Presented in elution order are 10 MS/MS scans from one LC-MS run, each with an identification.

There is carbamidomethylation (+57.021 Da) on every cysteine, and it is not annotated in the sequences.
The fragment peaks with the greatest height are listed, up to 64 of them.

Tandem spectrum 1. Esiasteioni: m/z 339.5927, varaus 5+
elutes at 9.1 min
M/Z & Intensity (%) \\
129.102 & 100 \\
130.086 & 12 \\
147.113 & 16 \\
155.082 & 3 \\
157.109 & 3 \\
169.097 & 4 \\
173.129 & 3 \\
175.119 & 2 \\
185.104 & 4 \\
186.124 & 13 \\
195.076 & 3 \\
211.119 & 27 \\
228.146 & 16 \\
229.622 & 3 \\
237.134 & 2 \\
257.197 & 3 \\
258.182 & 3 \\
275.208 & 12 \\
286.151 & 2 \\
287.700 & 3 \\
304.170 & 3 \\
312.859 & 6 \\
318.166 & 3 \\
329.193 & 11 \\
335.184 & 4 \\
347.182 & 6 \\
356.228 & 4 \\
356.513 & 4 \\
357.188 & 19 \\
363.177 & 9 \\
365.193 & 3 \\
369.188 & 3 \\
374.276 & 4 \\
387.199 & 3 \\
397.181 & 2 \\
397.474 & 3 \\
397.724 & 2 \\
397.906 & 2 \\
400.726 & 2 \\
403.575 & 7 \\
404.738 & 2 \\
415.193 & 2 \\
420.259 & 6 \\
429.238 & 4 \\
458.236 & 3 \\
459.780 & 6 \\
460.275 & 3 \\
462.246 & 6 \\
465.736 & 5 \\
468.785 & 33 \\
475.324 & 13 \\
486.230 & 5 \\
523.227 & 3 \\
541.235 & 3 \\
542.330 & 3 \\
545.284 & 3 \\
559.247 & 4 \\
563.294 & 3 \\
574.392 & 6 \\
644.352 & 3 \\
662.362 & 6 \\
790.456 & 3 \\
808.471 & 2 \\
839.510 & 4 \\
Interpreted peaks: 147.113 y1 +K, 275.208 y2 +K, 374.276 y3 +V, 475.324 y4 +T, 574.392 y5 +V, 287.700 y5^2, 356.228 y6^2 +H, 839.510 y8 +GA, 420.259 y8^2, 468.785 y9^2 +P, 312.859 y9^3, 403.575 y12^3 +SGK, 228.146 b2 +AR, 357.188 b3 +E, 486.230 b4 +E, 129.102 y1-18, 130.086 y1-17, 257.197 y2-18, 258.182 y2-17, 459.780 y9-18^2, 460.275 y9-17^2, 211.119 b2-17, 329.193 a3, 458.236 a4, 155.082 internal-PG, 186.124 internal-GK, 237.134 internal-HV, 286.151 internal-RE, 363.177 internal-PGAH, 365.193 internal-GAHV, 397.181 internal-REE-18, 415.193 internal-REE, 462.246 internal-PGAHV, 563.294 internal-PGAHVT
Candidates:
1. AREESGKPGAHVTVKK, firm

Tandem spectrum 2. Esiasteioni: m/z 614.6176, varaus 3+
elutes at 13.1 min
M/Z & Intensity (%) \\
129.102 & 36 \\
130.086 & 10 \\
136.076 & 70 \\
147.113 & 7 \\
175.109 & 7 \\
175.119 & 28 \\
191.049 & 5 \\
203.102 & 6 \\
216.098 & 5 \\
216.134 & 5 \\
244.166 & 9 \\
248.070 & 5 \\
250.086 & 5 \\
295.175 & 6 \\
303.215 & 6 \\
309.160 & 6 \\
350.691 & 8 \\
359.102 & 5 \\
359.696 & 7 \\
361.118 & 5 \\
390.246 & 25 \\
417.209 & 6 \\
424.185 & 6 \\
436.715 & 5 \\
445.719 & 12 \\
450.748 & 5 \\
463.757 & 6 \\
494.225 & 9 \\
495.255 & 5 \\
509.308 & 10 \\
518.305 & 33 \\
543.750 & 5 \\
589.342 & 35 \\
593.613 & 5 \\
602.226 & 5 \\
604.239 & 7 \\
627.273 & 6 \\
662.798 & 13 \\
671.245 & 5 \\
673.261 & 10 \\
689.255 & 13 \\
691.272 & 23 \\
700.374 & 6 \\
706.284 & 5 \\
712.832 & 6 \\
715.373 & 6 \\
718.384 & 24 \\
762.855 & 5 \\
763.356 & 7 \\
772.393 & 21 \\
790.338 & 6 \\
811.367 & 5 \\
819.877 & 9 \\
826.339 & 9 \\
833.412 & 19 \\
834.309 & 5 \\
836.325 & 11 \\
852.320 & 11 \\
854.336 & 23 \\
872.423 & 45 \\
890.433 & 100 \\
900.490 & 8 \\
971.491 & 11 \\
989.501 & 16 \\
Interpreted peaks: 175.119 y1 +R, 303.215 y2 +K, 390.246 y3 +S, 518.305 y4 +Q, 589.342 y5 +A, 295.175 y5^2, 718.384 y6 +E, 359.696 y6^2, 833.412 y7 +D, 417.209 y7^2, 890.433 y8 +G, 445.719 y8^2, 989.501 y9 +V, 495.255 y9^2, 700.374 y6-18, 350.691 y6-18^2, 872.423 y8-18, 436.715 y8-18^2, 971.491 y9-18, 673.261 b6-17, 836.325 b7-17, 216.098 internal-QS, 216.134 internal-SK, 494.225 internal-KDSY, 136.076 Y immonium
Candidates:
1. [+43.0058]-MGQKDSYVGDEAQSKR, firm

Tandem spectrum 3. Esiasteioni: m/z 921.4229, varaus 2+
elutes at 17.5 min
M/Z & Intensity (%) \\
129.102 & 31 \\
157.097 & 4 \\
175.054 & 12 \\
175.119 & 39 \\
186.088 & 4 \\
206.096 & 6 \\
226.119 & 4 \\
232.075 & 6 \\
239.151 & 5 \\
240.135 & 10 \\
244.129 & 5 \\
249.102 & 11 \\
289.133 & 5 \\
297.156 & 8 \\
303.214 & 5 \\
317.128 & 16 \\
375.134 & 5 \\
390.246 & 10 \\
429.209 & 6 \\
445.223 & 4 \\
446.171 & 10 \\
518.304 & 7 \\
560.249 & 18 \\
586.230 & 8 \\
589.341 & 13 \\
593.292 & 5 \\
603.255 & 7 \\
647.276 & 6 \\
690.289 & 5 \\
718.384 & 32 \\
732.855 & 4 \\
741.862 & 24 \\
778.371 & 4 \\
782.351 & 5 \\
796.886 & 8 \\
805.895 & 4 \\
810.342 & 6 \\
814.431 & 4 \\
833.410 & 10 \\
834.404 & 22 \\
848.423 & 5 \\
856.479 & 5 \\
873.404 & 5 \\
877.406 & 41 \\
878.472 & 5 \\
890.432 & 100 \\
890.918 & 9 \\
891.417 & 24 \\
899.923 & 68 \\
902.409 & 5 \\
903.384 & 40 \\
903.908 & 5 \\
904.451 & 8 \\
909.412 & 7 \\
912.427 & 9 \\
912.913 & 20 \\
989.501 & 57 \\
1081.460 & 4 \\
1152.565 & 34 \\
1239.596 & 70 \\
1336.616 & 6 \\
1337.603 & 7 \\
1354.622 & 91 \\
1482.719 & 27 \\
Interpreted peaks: 175.119 y1 +R, 303.214 y2 +K, 390.246 y3 +S, 518.304 y4 +Q, 589.341 y5 +A, 718.384 y6 +E, 833.410 y7 +D, 890.432 y8 +G, 989.501 y9 +V, 1152.565 y10 +Y, 1239.596 y11 +S, 1354.622 y12 +D, 1482.719 y13 +K, 741.862 y13^2, 805.895 y14^2 +Q, 834.404 y15^2 +G, 175.054 b1 +[+43.0058]-M, 232.075 b2 +G, 603.255 b5 +QKD, 690.289 b6 +S, 873.404 y8-17, 1336.616 y12-18, 1337.603 y12-17, 732.855 y13-18^2, 796.886 y14-18^2, 586.230 b5-17, 912.427 precursor-18^2, 912.913 precursor-17^2, 129.102 internal-VG-28, 157.097 internal-VG, 186.088 internal-GQ, 244.129 internal-KD, 429.209 internal-GQKD
Candidates:
1. [+43.0058]-MGQKDSYVGDEAQSKR, firm

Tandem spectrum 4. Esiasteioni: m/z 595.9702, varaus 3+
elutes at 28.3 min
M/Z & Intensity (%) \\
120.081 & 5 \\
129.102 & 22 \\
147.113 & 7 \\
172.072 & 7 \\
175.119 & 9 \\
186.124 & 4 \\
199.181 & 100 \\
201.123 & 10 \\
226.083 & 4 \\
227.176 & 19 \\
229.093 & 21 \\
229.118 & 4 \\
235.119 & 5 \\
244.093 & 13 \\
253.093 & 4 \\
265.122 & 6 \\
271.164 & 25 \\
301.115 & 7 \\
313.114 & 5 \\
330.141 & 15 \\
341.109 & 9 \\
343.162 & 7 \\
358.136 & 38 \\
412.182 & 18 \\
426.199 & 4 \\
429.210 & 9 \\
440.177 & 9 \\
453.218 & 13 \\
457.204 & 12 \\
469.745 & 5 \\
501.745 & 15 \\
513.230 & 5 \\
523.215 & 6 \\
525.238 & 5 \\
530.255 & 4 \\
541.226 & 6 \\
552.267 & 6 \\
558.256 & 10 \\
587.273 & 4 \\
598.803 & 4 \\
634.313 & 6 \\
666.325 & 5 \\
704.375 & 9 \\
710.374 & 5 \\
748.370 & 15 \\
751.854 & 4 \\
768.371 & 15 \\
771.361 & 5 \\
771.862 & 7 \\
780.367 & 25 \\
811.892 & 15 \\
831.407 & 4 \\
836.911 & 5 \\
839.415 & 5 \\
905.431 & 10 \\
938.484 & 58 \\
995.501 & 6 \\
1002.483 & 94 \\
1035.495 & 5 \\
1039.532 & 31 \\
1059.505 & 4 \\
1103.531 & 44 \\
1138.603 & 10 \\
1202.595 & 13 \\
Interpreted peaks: 265.122 y2 +M[+15.9949]V, 525.238 y4 +PY, 768.371 y6 +SR, 905.431 y7 +H, 453.218 y7^2, 1002.483 y8 +P, 501.745 y8^2, 1103.531 y9 +T, 552.267 y9^2, 1202.595 y10 +V, 666.325 y11^2 +E, 751.854 y13^2 +GN, 780.367 y14^2 +G, 836.911 y15^2 +I, 227.176 b2 +II, 201.123 y2-64, 704.375 y6-64, 938.484 y8-64, 469.745 y8-64^2, 1039.532 y9-64, 1138.603 y10-64, 748.370 y14-64^2, 771.361 y14-18^2, 771.862 y14-17^2, 199.181 a2, 172.072 internal-GN, 226.083 internal-NE-18, 229.093 internal-GGN, 229.118 internal-EV, 235.119 internal-PH, 244.093 internal-NE, 301.115 internal-GNE, 343.162 internal-NEV, 358.136 internal-GGNE
Candidates:
1. IIGGNEVTPHSRPYM[+15.9949]V, firm

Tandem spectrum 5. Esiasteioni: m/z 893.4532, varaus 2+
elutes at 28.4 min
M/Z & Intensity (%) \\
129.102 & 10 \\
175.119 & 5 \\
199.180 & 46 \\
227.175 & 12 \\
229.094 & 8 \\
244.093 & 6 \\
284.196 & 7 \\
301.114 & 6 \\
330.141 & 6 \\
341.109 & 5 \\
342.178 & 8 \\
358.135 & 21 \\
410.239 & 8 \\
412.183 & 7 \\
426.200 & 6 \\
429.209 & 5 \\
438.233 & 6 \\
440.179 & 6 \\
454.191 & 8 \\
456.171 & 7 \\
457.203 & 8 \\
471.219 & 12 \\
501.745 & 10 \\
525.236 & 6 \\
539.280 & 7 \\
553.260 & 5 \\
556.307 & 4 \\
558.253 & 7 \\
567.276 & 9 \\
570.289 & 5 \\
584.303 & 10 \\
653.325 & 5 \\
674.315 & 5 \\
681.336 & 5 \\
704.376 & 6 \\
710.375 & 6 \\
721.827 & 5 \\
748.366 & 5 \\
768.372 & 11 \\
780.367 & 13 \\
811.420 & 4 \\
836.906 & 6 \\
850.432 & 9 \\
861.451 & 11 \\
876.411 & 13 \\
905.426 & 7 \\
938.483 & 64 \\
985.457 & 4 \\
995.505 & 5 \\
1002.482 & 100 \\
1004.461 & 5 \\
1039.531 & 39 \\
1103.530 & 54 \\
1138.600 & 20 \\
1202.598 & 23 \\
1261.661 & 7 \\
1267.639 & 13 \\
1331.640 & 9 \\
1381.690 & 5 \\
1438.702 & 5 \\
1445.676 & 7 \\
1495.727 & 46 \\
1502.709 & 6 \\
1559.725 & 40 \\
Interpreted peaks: 525.236 y4, 681.336 y5 +R, 768.372 y6 +S, 905.426 y7 +H, 1002.482 y8 +P, 501.745 y8^2, 1103.530 y9 +T, 1202.598 y10 +V, 1331.640 y11 +E, 1445.676 y12 +N, 1502.709 y13 +G, 1559.725 y14 +G, 780.367 y14^2, 836.906 y15^2 +I, 227.175 b2 +II, 284.196 b3 +G, 584.303 b6 +GNE, 1261.661 b12, 704.376 y6-64, 938.483 y8-64, 985.457 y8-17, 1039.531 y9-64, 1138.600 y10-64, 1267.639 y11-64, 1381.690 y12-64, 1438.702 y13-64, 1495.727 y14-64, 748.366 y14-64^2, 438.233 b5-17, 567.276 b6-17, 199.180 a2, 556.307 a6, 861.451 precursor-64^2, 229.094 internal-GGN, 244.093 internal-NE, 301.114 internal-GNE, 342.178 internal-IGGN, 358.135 internal-GGNE
Candidates:
1. IIGGNEVTPHSRPYM[+15.9949]V, firm

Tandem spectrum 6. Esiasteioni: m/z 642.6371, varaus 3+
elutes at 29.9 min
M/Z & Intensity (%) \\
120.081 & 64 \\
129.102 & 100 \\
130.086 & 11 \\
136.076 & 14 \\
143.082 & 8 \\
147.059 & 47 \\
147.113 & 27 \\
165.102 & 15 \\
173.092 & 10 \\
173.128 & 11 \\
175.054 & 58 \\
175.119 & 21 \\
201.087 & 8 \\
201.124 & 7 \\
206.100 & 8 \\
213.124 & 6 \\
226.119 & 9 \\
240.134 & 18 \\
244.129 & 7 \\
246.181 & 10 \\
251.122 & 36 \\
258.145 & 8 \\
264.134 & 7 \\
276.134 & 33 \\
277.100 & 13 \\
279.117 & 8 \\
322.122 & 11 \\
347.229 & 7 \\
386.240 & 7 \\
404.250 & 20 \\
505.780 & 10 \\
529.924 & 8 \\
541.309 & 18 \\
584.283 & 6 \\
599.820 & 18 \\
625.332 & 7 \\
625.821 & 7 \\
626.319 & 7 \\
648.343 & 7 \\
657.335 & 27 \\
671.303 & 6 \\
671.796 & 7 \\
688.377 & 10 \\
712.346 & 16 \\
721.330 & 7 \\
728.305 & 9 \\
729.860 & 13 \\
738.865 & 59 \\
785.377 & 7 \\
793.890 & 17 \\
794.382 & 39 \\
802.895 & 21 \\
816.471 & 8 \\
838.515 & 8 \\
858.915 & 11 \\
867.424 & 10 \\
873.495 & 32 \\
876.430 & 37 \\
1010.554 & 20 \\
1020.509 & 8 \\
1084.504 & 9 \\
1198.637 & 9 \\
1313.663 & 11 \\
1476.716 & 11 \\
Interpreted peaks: 147.113 y1 +K, 246.181 y2 +V, 347.229 y3 +T, 404.250 y4 +G, 541.309 y5 +H, 688.377 y6 +F, 816.471 y7 +K, 873.495 y8 +G, 1010.554 y9 +H, 505.780 y9^2, 1198.637 y11 +ST, 599.820 y11^2, 1313.663 y12 +D, 657.335 y12^2, 1476.716 y13 +Y, 738.865 y13^2, 802.895 y14^2 +Q, 876.430 y15^2 +F, 175.054 b1 +[+43.0058]-M, 322.122 b2 +F, 129.102 y1-18, 130.086 y1-17, 386.240 y4-18, 729.860 y13-18^2, 793.890 y14-18^2, 794.382 y14-17^2, 867.424 y15-18^2, 147.059 a1, 173.128 internal-TV-28, 201.124 internal-TV, 240.134 internal-GTV-18, 258.145 internal-GTV, 276.134 internal-FQ, 120.081 F immonium, 136.076 Y immonium
Candidates:
1. [+43.0058]-MFQYDSTHGKFHGTVK, firm

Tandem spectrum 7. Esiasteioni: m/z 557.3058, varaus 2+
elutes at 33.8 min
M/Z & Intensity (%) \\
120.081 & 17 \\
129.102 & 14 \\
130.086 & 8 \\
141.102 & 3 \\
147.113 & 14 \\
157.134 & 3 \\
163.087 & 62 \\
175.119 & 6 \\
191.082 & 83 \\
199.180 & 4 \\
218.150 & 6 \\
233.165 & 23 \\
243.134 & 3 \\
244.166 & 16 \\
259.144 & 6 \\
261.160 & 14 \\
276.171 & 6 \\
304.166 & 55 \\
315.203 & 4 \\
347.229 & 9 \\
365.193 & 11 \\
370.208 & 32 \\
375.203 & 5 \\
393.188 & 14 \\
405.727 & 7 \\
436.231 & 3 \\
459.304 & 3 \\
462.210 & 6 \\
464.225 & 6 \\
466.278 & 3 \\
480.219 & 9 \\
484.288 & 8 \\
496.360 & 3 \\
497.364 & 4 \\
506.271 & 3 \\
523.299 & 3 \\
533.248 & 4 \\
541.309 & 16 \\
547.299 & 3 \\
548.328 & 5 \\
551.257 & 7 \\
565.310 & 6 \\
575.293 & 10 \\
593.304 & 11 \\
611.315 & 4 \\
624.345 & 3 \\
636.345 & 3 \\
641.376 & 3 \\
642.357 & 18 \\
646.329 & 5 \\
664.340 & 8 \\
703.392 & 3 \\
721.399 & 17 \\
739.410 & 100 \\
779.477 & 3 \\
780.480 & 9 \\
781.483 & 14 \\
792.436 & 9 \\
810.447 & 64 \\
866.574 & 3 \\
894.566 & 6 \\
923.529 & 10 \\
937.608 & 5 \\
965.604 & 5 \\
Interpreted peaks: 147.113 y1 +K, 347.229 y3 +SL, 484.288 y4 +H, 541.309 y5 +G, 642.357 y6 +T, 739.410 y7 +P, 370.208 y7^2, 810.447 y8 +A, 405.727 y8^2, 923.529 y9 +I, 191.082 b1 +[+43.0058]-F, 304.166 b2 +I, 375.203 b3 +A, 129.102 y1-18, 130.086 y1-17, 466.278 y4-18, 523.299 y5-18, 624.345 y6-18, 721.399 y7-18, 792.436 y8-18, 163.087 a1, 276.171 a2, 393.188 internal-PTGH, 480.219 internal-PTGHS, 593.304 internal-PTGHSL, 120.081 F immonium
Candidates:
1. [+43.0058]-FIAPTGHSLK, firm

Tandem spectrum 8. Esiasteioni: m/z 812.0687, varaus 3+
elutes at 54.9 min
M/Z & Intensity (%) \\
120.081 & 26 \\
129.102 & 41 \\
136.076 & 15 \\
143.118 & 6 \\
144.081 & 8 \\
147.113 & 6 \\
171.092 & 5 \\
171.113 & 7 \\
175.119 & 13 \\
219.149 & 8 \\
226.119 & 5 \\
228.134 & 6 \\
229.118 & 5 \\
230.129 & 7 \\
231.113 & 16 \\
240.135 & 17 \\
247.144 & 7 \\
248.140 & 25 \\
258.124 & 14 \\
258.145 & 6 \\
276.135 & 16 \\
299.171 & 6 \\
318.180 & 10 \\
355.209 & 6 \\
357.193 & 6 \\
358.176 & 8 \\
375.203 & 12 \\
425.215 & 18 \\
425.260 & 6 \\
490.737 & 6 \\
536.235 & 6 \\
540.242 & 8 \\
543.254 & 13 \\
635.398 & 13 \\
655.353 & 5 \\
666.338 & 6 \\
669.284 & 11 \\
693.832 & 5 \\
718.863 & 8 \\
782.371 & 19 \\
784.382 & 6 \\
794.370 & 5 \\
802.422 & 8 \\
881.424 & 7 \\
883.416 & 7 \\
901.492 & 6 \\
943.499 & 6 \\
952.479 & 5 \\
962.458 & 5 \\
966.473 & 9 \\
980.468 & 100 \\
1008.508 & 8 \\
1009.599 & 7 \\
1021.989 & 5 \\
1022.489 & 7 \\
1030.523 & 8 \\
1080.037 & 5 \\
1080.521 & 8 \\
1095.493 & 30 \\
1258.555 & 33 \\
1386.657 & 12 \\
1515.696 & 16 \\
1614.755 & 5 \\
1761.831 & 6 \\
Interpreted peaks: 175.119 y1 +R, 425.215 y3 +SY, 540.242 y4 +D, 669.284 y5 +E, 782.371 y6 +I, 883.416 y7 +T, 980.468 y8 +P, 490.737 y8^2, 1095.493 y9 +D, 1258.555 y10 +Y, 1386.657 y11 +K, 693.832 y11^2, 1515.696 y12 +E, 1614.755 y13 +V, 1761.831 y14 +F, 881.424 y14^2, 966.473 y16^2 +GI, 1080.037 y18^2 +VQ, 276.135 b2 +QF, 375.203 b3 +V, 962.458 y8-18, 1021.989 y17-17^2, 258.124 b2-18, 357.193 b3-18, 358.176 b3-17, 543.254 b5-17, 655.353 b6-18, 802.422 b7-18, 901.492 b8-18, 718.863 b12-18^2, 248.140 a2, 143.118 internal-GI-28, 171.113 internal-GI, 219.149 internal-FV-28, 228.134 internal-VQ, 229.118 internal-VE, 240.135 internal-EK-18, 247.144 internal-FV, 258.145 internal-EK, 299.171 internal-QGI, 318.180 internal-GIF, 536.235 internal-EKYD, 120.081 F immonium, 136.076 Y immonium, 1022.489 y17-17^2 M+1
Candidates:
1. QFVQGIFVEKYDPTIEDSYR, firm

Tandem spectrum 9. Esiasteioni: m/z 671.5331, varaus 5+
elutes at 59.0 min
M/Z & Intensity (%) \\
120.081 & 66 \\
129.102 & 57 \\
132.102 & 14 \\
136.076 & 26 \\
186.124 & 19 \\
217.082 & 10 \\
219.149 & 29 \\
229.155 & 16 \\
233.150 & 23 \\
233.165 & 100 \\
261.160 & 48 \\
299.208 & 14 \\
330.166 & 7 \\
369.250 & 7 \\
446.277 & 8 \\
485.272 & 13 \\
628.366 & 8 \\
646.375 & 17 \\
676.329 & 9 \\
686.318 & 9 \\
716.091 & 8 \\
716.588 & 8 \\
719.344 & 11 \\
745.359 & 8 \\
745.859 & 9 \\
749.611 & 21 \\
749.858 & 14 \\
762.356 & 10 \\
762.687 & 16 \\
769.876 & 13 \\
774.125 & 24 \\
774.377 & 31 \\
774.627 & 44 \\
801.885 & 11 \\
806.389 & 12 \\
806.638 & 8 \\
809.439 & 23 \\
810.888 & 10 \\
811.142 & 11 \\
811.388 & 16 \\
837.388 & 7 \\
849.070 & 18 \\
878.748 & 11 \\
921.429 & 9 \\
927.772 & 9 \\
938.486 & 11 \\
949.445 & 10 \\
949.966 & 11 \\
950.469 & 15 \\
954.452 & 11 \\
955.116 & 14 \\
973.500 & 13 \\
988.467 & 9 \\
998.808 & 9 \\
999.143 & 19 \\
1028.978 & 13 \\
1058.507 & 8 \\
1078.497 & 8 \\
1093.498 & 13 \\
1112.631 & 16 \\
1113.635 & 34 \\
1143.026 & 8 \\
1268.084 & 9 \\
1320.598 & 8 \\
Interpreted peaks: 132.102 y1 +I, 233.150 y2 +T, 646.375 y6, 809.439 y7 +Y, 938.486 y8 +E, 949.966 y15^2, 837.388 y20^3, 998.808 y25^3, 261.160 b2 +LF, 849.070 b21^3, 330.166 y3-18, 628.366 y6-18, 233.165 a2, 299.208 internal-GIK, 120.081 F immonium, 136.076 Y immonium, 950.469 y15^2 M+1, 999.143 y25^3 M+1
Candidates:
1. LFVGGIKEDTEEHHLRDYFEEYGKIDTI, good

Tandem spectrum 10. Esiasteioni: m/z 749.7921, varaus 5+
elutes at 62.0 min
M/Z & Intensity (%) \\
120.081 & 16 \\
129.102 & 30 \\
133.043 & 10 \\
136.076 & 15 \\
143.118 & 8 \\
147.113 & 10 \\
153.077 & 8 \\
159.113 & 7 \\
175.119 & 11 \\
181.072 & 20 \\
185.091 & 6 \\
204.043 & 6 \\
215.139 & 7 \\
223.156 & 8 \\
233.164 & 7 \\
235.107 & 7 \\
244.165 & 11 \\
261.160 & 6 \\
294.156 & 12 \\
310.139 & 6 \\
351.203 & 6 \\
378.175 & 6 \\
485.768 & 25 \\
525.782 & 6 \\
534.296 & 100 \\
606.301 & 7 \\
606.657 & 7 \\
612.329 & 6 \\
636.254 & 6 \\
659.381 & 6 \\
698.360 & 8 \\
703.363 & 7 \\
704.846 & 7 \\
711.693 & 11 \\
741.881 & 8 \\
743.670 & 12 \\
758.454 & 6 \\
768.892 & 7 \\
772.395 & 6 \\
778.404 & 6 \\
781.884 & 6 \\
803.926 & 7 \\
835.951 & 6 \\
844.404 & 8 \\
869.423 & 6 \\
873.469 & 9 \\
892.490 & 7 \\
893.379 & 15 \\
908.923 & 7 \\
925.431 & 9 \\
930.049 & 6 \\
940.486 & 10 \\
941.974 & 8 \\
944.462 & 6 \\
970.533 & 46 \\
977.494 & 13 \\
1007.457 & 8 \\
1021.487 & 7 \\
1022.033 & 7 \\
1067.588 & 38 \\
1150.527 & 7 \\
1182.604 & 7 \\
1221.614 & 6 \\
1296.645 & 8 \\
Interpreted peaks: 147.113 y1 +K, 659.381 y5, 758.454 y6 +V, 873.469 y7 +D, 970.533 y8 +P, 485.768 y8^2, 1067.588 y9 +P, 534.296 y9^2, 1182.604 y10 +D, 1296.645 y11 +N, 698.360 y12^2 +V, 741.881 y13^2 +S, 941.974 y17^2, 977.494 y18^2 +A, 181.072 b1 +[+43.0058]-H, 294.156 b2 +L, 129.102 y1-18, 525.782 y9-17^2, 781.884 b13-17^2, 153.077 a1, 185.091 internal-SP, 215.139 internal-LT, 310.139 internal-DPP
Candidates:
1. [+43.0058]-HLTSPVVREEMEKVLAGETLSVNDPPDVLDRQK, good

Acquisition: This sample is of Homo sapiens origin. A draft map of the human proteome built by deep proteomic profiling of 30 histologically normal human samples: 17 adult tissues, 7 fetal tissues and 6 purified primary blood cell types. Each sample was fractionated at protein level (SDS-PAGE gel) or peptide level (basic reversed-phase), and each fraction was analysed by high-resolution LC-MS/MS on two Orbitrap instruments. Recorded for this sample: clinical group: histologically normal; time: adult; material: natural killer cells; extract: basic reversed-phase peptide fractionation; method: basic reversed-phase fractionation, LTQ Orbitrap Elite; fraction: 02. Fragmentation type: HCD.